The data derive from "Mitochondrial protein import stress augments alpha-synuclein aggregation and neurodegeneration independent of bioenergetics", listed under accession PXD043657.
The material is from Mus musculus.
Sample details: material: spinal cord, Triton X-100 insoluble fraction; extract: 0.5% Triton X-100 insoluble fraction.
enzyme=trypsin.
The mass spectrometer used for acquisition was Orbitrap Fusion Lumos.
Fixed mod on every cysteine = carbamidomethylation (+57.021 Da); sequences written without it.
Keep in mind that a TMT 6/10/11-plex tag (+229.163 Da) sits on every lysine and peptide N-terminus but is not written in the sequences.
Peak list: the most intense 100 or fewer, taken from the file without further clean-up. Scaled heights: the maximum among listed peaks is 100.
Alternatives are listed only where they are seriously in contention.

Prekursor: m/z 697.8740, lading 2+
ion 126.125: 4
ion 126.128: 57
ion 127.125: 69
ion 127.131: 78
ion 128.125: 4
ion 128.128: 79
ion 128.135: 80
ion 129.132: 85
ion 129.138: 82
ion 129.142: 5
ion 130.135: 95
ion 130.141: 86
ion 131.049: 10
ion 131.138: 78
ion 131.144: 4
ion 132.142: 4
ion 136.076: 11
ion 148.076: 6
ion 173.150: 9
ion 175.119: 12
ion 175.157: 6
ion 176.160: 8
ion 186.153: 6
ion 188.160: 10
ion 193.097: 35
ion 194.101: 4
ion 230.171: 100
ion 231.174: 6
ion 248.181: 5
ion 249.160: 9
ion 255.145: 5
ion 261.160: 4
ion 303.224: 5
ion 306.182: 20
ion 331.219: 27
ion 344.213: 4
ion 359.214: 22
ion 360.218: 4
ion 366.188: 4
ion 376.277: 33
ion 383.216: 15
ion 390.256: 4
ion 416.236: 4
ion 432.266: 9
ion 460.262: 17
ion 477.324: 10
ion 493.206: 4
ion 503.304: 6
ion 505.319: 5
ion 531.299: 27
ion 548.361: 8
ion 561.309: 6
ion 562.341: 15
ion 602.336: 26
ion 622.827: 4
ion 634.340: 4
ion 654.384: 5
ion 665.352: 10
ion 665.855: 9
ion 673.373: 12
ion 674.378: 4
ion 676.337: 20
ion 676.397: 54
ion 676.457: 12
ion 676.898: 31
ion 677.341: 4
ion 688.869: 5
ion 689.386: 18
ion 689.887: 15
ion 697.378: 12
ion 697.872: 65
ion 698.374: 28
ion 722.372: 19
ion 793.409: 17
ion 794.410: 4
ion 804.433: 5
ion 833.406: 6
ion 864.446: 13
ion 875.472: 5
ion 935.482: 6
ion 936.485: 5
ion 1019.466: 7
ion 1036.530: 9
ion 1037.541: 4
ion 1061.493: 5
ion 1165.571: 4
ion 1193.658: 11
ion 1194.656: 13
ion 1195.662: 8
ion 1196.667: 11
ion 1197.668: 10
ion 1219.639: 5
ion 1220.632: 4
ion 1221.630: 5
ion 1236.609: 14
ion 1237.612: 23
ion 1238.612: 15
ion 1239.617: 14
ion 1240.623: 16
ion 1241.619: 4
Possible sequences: {"ETAAACGEK": "99%"}
Modified residues: only the fixed ones
Precursor mass error: +4.1 ppm
Bond coverage: 8 of 8
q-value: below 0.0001
From protein: Translin (Tsn, Q62348)
Taxon: Mus musculus
Residues the ladder does not order: none
Ion assignments: 126.125: reporter | 126.128: reporter | 127.125: reporter | 127.131: reporter | 128.125: reporter | 128.128: reporter | 128.135: reporter | 129.132: reporter | 129.138: reporter | 129.142: reporter | 130.135: reporter | 130.141: reporter | 131.138: reporter | 131.144: reporter | 132.142: reporter 13C | 230.171: cleaved tag | 231.174: cleaved tag 13C | 331.219: a1 | 359.214: b1 | 360.218: b1 13C | 376.277: y1 | 432.266: a2 | 460.262: b2 | 503.304: a3 | 505.319: y2 | 531.299: b3 | 562.341: y3 | 602.336: b4 | 673.373: b5 | 674.378: b5 13C | 688.869: precursor-H2O^2 | 697.872: precursor^2 | 698.374: precursor^2 13C | 722.372: y4 | 793.409: y5 | 794.410: y5 13C | 833.406: b6 | 864.446: y6 | 935.482: y7 | 936.485: y7 13C | 1019.466: b8 | 1036.530: y8 | 1037.541: y8 13C